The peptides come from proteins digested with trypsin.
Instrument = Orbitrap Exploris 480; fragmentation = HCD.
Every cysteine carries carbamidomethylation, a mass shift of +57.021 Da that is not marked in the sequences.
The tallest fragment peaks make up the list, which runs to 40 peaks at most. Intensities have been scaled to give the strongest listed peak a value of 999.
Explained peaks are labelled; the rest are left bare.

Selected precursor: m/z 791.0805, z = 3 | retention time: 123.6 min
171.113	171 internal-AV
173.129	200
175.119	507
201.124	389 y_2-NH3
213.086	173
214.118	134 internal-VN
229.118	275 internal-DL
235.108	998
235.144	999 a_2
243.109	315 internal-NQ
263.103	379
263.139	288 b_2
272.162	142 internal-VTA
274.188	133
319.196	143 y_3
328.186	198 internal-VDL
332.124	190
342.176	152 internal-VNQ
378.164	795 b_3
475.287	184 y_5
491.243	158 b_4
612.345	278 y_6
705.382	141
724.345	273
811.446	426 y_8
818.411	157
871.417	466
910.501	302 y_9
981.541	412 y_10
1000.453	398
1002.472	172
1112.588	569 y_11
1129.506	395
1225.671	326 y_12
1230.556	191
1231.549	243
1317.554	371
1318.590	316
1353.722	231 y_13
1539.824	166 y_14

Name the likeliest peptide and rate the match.
YVDLVNQWQIMAVAQHGVTAK
Posterior probability: 99%

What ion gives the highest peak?
The ion a_2 accounts for m/z 235.144: the first 2 residues (YV), charge 1+, minus CO.